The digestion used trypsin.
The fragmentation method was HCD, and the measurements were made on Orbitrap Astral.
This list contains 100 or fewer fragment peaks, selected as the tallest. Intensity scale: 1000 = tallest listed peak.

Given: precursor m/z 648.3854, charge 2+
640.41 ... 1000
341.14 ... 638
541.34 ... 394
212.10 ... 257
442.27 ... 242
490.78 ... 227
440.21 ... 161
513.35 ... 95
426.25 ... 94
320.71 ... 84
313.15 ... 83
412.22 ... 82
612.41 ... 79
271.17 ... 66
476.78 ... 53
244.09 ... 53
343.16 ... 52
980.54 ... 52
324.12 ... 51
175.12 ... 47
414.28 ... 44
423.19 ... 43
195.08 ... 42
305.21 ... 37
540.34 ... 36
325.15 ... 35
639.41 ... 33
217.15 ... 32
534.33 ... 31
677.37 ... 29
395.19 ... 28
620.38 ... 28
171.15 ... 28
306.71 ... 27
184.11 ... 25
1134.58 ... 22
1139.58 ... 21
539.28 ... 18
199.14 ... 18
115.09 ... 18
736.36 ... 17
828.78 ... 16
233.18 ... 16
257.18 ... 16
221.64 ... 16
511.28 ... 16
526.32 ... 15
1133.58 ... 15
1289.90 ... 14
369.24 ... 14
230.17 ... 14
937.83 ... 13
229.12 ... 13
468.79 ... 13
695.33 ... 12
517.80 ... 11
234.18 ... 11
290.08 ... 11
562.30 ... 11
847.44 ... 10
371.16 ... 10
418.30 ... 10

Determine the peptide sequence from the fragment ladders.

Given a precursor m/z of 648.3854 and a charge of 2+, the neutral mass equals 1294.756 Da.

b ions in order from the N-terminus, measured from a proton (1.007):
b1 442.27: +441.26 = H with the terminal +304.21
b2 541.34: +99.07 = V
b3 640.41: +99.07 = V
b? 980.54: +340.13 = residues left unassigned
What remains between the final b ion and the whole peptide (MH+, less water)? 297.21 = residues left unassigned

These singly charged ions give only part of the sequence: [+304.2071]-HVV<340.13><297.21>.

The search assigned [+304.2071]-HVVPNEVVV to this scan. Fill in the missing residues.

340.13 = PNE (calculated 340.138)
297.21 = VVV (calculated 297.205)
Peptide mass: 1294.757 Da (calculated).

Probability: 99%
Fragment annotation: 217.15 [y2]; 442.27 [b1]; 541.34 [b2]; 640.41 [b3]; 369.24 [b4++]; 426.25 [b5++]; 980.54 [b6]; 490.78 [b6++]; 199.14 [y2-H2O]; 414.28 [a1]; 513.35 [a2]; 612.41 [a3]; 184.11 [int PN-CO]; 212.10 [int PN]; 229.12 [int EV]; 244.09 [int NE]; 325.15 [int NEV-H2O]; 341.14 [int PNE]; 343.16 [int NEV]; 440.21 [int VPNE]; 539.28 [int PNEVV]; 305.21 [cleaved tag]